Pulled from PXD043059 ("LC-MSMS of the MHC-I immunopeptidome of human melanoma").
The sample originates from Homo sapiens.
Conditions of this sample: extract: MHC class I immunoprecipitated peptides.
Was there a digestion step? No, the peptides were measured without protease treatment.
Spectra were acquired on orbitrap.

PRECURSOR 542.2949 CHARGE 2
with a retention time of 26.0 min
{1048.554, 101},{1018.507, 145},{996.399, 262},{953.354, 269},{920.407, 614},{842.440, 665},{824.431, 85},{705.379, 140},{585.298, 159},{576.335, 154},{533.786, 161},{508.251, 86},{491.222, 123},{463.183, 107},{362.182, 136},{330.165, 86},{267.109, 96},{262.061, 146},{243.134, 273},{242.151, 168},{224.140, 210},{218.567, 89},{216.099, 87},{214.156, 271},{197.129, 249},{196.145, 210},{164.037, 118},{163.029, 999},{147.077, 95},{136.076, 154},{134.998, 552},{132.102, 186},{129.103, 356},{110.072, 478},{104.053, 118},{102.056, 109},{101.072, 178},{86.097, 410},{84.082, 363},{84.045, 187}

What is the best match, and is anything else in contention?
QLHEKTSQL [near certain, 99%]

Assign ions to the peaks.
| m/z | ion |
|---|---|
| 842.440 | y7+ |
| 110.072 | Imm-H |
| 86.097 | Imm-L/I |
| 84.082 | Imm-K-NH3 |
| 243.134 | y2-NH3+ |
| 214.156 | a2+ |
| 224.140 | b2-H2O+ |
| 84.045 | Imm-E-H2O |
| 132.102 | y1+ |
| 101.072 | a1+ |
| 242.151 | b2+ |
| 533.786 | precursor-NH3++ |
| 576.335 | y5+ |
| 705.379 | y6+ |
| 362.182 | b3-NH3+ |
| 491.222 | b4-NH3+ |
| 102.056 | Imm-E |
| 267.109 | internal-HE |
| 216.099 | internal-SQ |
| 508.251 | b4+ |
| 330.165 | y3-NH3+ |
| 824.431 | b7+ |

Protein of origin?
Arginyl-tRNA--protein transferase 1 (ATE1, O95260), residues 393 to 401.

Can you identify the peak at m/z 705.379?
The peak at m/z 705.379 belongs to y6+, i.e. the last 6 residues (EKTSQL), charge 1+.